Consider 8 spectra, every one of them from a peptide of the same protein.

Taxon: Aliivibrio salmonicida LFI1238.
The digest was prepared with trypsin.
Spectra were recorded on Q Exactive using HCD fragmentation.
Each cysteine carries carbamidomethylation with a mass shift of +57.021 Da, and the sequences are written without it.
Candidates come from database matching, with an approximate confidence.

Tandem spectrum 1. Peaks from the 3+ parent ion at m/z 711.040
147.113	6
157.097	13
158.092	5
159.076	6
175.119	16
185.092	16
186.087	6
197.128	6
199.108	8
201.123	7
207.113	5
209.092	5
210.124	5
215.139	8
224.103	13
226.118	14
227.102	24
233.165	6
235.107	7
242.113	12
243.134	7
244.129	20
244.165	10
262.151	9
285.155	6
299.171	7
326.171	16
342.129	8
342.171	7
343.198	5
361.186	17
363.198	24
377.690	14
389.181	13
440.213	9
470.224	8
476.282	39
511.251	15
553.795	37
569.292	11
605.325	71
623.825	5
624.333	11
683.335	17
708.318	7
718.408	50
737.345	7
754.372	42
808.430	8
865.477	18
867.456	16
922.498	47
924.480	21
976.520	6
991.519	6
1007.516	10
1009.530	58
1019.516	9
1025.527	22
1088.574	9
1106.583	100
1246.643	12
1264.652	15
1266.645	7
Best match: KDPEVNALGTPSGFIEITSR
Conf.: very strong, 99%
Other contenders: nothing close
Identified fragments: 175.119 (y1), 262.151 (y2), 363.198 (y3), 476.282 (y4), 605.325 (y5), 718.408 (y6), 865.477 (y7), 922.498 (y8), 1009.530 (y9), 1106.583 (y10), 553.795 (y10++), 1264.652 (y12), 244.129 (b2), 470.224 (b4), 569.292 (b5), 683.335 (b6), 342.171 (b6++), 754.372 (b7), 377.690 (b7++), 867.456 (b8), 924.480 (b9), 1025.527 (b10), 158.092 (y1-NH3), 991.519 (y9-H2O), 1088.574 (y10-H2O), 1246.643 (y12-H2O), 623.825 (y12-H2O++), 226.118 (b2-H2O), 227.102 (b2-NH3), 737.345 (b7-NH3), 1007.516 (b10-H2O), 157.097 (PS-CO internal), 159.076 (GT internal), 185.092 (PS internal), 186.087 (NA internal), 197.128 (IT-H2O internal), 199.108 (TP internal), 215.139 (IT internal), 224.103 (PSG-H2O internal), 242.113 (PSG internal), 243.134 (IE internal), 285.155 (VNA internal), 299.171 (NAL internal), 326.171 (PEV internal), 342.129 (DPE internal), 343.198 (ALGT internal), 389.181 (PSGF internal), 440.213 (PEVN internal), 511.251 (PEVNA internal), 624.333 (PEVNAL internal)

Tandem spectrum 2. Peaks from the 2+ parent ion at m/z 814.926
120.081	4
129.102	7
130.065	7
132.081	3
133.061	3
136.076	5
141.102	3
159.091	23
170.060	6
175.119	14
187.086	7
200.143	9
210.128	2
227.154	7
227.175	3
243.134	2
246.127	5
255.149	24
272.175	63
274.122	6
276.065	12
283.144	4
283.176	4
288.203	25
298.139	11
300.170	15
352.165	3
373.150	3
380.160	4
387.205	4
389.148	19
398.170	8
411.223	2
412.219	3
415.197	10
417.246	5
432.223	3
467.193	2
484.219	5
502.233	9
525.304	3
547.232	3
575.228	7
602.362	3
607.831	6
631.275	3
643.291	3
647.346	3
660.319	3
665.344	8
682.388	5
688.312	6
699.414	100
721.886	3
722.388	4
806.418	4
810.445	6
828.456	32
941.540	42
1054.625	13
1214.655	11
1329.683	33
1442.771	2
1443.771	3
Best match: WIDCLLEPGKEIR
Conf.: very strong, 99%
Other contenders: nothing close
Identified fragments: 175.119 (y1), 288.203 (y2), 417.246 (y3), 602.362 (y5), 699.414 (y6), 828.456 (y7), 941.540 (y8), 1054.625 (y9), 1214.655 (y10), 607.831 (y10++), 1329.683 (y11), 665.344 (y11++), 1442.771 (y12), 721.886 (y12++), 300.170 (b2), 415.197 (b3), 575.228 (b4), 688.312 (b5), 682.388 (y6-NH3), 810.445 (y7-H2O), 272.175 (a2), 387.205 (a3), 547.232 (a4), 660.319 (a5), 806.418 (precursor-NH3++), 227.175 (LL internal), 243.134 (LE internal), 246.127 (CL-CO internal), 274.122 (CL internal), 276.065 (DC internal), 283.176 (PGK internal), 389.148 (IDC internal), 412.219 (EPGK internal), 502.233 (IDCL internal), 525.304 (PGKEI internal), 159.091 (immonium W), 722.388 (y12++ isotope), 1443.771 (y12 isotope)

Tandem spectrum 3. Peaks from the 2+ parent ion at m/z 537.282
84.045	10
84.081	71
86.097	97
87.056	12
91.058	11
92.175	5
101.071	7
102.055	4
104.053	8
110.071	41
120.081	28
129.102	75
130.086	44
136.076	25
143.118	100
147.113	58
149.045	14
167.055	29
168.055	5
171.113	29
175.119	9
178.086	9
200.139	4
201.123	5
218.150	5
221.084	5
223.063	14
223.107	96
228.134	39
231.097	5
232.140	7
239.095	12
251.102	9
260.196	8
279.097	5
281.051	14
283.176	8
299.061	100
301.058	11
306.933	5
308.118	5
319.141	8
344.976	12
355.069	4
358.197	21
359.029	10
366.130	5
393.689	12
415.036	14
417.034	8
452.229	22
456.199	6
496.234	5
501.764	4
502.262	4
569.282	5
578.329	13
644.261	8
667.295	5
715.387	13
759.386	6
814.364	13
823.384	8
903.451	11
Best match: AVGMHGNFIK
Conf.: very strong, 99%
Other contenders: nothing close
Identified fragments: 147.113 (y1), 260.196 (y2), 578.329 (y5), 715.387 (y6), 358.197 (y6++), 903.451 (y8), 452.229 (y8++), 501.764 (y9++), 171.113 (b2), 228.134 (b3), 496.234 (b5), 667.295 (b7), 814.364 (b8), 129.102 (y1-H2O), 130.086 (y1-NH3), 143.118 (a2), 200.139 (a3), 319.141 (GNF internal), 456.199 (HGNF internal), 84.081 (immonium K-NH3), 86.097 (immonium L/I), 87.056 (immonium N), 104.053 (immonium M), 110.071 (immonium H), 120.081 (immonium F), 502.262 (y9++ isotope)

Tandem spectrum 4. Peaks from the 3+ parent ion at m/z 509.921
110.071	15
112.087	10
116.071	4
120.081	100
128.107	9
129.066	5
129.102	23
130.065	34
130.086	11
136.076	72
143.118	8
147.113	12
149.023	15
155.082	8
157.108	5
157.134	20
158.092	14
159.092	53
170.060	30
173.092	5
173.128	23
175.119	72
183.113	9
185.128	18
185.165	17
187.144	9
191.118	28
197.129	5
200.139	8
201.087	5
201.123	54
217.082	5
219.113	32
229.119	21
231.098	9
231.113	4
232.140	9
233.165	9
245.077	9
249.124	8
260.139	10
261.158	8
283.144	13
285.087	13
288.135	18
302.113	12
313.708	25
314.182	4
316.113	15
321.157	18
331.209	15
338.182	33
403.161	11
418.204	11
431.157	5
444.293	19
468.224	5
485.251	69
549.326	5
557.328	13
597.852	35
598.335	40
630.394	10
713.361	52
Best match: VTWDEALDLFYR
Conf.: very strong, 99%
Other contenders: nothing close
Identified fragments: 175.119 (y1), 338.182 (y2), 485.251 (y3), 598.335 (y4), 713.361 (y5), 201.123 (b2), 157.108 (y1-H2O), 158.092 (y1-NH3), 321.157 (y2-NH3), 468.224 (y3-NH3), 183.113 (b2-H2O), 173.128 (a2), 157.134 (AL-CO internal), 173.092 (EA-CO internal), 185.128 (AL internal), 201.087 (EA internal), 217.082 (DE-CO internal), 229.119 (LD internal), 233.165 (LF-CO internal), 245.077 (DE internal), 260.139 (TW-CO internal), 261.158 (LF internal), 288.135 (TW internal), 302.113 (WD internal), 316.113 (DEA internal), 403.161 (TWD internal), 431.157 (WDE internal), 112.087 (immonium R-NH3), 120.081 (immonium F), 136.076 (immonium Y), 159.092 (immonium W)

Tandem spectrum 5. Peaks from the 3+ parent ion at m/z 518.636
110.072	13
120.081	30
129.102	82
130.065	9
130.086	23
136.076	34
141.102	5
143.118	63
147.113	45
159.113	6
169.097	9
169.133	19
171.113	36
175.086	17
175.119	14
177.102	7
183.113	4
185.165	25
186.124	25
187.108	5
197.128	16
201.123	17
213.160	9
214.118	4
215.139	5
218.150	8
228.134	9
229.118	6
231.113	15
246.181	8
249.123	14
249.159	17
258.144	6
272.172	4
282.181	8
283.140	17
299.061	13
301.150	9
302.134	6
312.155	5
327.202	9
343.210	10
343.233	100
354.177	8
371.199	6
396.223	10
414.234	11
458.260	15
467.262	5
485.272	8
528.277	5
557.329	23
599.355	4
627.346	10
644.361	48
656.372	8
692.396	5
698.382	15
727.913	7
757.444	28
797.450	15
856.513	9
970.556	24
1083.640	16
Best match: VADGKINVISVDPVK
Conf.: very strong, 99%
Other contenders: nothing close
Identified fragments: 147.113 (y1), 246.181 (y2), 343.233 (y3), 458.260 (y4), 557.329 (y5), 644.361 (y6), 757.444 (y7), 856.513 (y8), 970.556 (y9), 1083.640 (y10), 692.396 (y13++), 727.913 (y14++), 171.113 (b2), 698.382 (b7), 797.450 (b8), 129.102 (y1-H2O), 130.086 (y1-NH3), 143.118 (a2), 258.144 (a3), 159.113 (SV-CO internal), 169.097 (SV-H2O internal), 169.133 (PV-CO internal), 183.113 (IS-H2O internal), 185.165 (VI-CO internal), 186.124 (GK internal), 187.108 (SV internal), 197.128 (PV internal), 201.123 (IS internal), 213.160 (VI internal), 214.118 (NV internal), 228.134 (IN internal), 301.150 (DGK internal), 302.134 (SVD internal), 312.155 (VDP internal), 327.202 (INV internal), 414.234 (DGKI internal)

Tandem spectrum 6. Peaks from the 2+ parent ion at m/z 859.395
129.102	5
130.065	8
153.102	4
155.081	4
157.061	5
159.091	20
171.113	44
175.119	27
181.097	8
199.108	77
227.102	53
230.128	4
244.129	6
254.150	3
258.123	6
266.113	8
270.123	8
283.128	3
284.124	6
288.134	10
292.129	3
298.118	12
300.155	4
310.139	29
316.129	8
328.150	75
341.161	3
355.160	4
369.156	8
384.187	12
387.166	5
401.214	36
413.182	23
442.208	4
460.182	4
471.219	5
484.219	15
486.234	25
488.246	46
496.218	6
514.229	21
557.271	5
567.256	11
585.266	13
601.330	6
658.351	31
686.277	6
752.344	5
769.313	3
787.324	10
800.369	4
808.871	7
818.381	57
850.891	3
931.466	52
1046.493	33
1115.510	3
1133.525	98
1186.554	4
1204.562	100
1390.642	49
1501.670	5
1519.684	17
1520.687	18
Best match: TPEWASDICGLSPER
Conf.: very strong, 99%
Other contenders: nothing close
Identified fragments: 175.119 (y1), 401.214 (y3), 488.246 (y4), 601.330 (y5), 658.351 (y6), 818.381 (y7), 931.466 (y8), 1046.493 (y9), 1133.525 (y10), 1204.562 (y11), 1390.642 (y12), 1519.684 (y13), 808.871 (y14++), 199.108 (b2), 328.150 (b3), 514.229 (b4), 585.266 (b5), 787.324 (b7), 384.187 (y3-NH3), 471.219 (y4-NH3), 800.369 (y7-H2O), 1115.510 (y10-H2O), 1186.554 (y11-H2O), 1501.670 (y13-H2O), 181.097 (b2-H2O), 310.139 (b3-H2O), 496.218 (b4-H2O), 769.313 (b7-H2O), 171.113 (a2), 300.155 (a3), 486.234 (a4), 557.271 (a5), 227.102 (PE internal), 230.128 (WA-CO internal), 258.123 (WA internal), 288.134 (EW-CO internal), 298.118 (EW-H2O internal), 316.129 (EW internal), 369.156 (EWA-H2O internal), 387.166 (EWA internal), 413.182 (PEW internal), 460.182 (WASD internal), 484.219 (PEWA internal), 686.277 (PEWASD internal), 159.091 (immonium W), 1520.687 (y13 isotope)

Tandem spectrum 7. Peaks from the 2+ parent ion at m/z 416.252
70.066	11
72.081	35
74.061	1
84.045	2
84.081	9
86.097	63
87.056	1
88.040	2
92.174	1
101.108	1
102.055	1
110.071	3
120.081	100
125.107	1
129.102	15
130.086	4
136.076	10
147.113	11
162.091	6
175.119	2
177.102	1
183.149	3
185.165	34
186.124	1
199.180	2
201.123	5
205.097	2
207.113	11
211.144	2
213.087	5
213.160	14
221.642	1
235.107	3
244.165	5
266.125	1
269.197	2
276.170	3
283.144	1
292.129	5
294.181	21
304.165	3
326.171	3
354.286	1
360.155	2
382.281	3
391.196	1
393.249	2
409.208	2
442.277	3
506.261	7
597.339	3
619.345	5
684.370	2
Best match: VILPDFK
Conf.: very strong, 99%
Other contenders: nothing close
Identified fragments: 147.113 (y1), 294.181 (y2), 409.208 (y3), 506.261 (y4), 619.345 (y5), 213.160 (b2), 129.102 (y1-H2O), 130.086 (y1-NH3), 276.170 (y2-H2O), 391.196 (y3-H2O), 185.165 (a2), 183.149 (LP-CO internal), 211.144 (LP internal), 213.087 (PD internal), 326.171 (LPD internal), 360.155 (PDF internal), 70.066 (immonium P), 72.081 (immonium V), 84.081 (immonium K-NH3), 86.097 (immonium L/I), 88.040 (immonium D), 101.108 (immonium K), 120.081 (immonium F)

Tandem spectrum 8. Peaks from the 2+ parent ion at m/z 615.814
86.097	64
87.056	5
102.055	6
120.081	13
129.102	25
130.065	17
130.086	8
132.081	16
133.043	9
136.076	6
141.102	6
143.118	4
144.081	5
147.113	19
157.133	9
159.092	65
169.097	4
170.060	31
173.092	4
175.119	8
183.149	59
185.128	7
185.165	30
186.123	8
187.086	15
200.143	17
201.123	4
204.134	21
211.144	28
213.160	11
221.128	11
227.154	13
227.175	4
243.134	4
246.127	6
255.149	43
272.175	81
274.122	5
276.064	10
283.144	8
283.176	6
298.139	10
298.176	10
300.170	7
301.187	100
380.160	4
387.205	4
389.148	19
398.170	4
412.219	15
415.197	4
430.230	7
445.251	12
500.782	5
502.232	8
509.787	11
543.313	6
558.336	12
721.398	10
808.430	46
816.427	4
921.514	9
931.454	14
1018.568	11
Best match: WIDCLLEPGK
Conf.: very strong, 99%
Other contenders: nothing close
Identified fragments: 147.113 (y1), 204.134 (y2), 301.187 (y3), 430.230 (y4), 543.313 (y5), 816.427 (y7), 931.454 (y8), 300.170 (b2), 415.197 (b3), 129.102 (y1-H2O), 130.086 (y1-NH3), 186.123 (y2-H2O), 283.176 (y3-H2O), 412.219 (y4-H2O), 272.175 (a2), 387.205 (a3), 227.175 (LL internal), 243.134 (LE internal), 246.127 (CL-CO internal), 274.122 (CL internal), 276.064 (DC internal), 389.148 (IDC internal), 502.232 (IDCL internal), 86.097 (immonium L/I), 102.055 (immonium E), 133.043 (immonium C(cam)), 159.092 (immonium W)
Probable second peptide in the scan: VLPLSYLAQAR, 2+, precursor 615.86. Ions: 175.119 (y1), 213.160 (b2), 445.251 (y4), 558.336 (y5), 721.398 (y6), 808.430 (y7), 921.514 (y8), 1018.568 (y9)

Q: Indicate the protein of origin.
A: Trimethylamine-N-oxide reductase (torA, B6ES41).

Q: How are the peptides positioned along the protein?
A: VTWDEALDLFYR (116-127), AVGMHGNFIK (164-173), VADGKINVISVDPVK (246-260), TPEWASDICGLSPER (326-340), WIDCLLEPGK (442-451), WIDCLLEPGKEIR (442-454), VILPDFK (460-466), KDPEVNALGTPSGFIEITSR (623-642).

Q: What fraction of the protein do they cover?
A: They cover 92 of 820 residues (11%).